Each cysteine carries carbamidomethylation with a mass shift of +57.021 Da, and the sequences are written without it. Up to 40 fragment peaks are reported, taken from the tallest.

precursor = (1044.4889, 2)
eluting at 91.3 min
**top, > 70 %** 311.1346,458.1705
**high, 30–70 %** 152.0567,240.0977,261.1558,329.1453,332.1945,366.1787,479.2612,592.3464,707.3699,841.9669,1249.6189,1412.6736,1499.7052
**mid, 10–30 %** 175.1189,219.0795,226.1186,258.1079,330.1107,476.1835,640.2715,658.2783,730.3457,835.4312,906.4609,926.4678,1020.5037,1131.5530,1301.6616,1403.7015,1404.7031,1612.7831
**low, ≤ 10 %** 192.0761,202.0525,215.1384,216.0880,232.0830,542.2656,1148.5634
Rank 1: EQAM(ox)LSYTQNAQDLFANK
How sure: 99%
Molecular formula: C89H138N24O32S | Error: +0.1 ppm | Cleavages seen: 15 of 17 | From protein: BNR/Asp-box repeat domain protein (SPO2210, Q5LRB9) | Protein's organism: Ruegeria pomeroyi | Measured neutral mass: 2086.963 Da | Order not shown by the fragments: E1-Q2, N17-K18
Peak assignments:
y2	261.16
y3	332.19
y4	479.26
y5	592.35
y6	707.37
y7	835.43
y8	906.46
y9	1020.50
y10	1148.56
y11	1249.62
y12	1412.67
y13	1499.71
y14	1612.78
b2	258.11
b3	329.15
b4	476.18
y10-NH3	1131.55
b2-H2O	240.10
b3-H2O	311.13
b4-H2O	458.17
b6-H2O	658.28
internal AM(ox)	219.08

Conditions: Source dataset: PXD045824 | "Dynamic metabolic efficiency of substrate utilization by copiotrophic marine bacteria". Species listed for the study: Alteromonas macleodii and Ruegeria pomeroyi DSS-3. Protein cleavage by trypsin. Recorded on Orbitrap Fusion.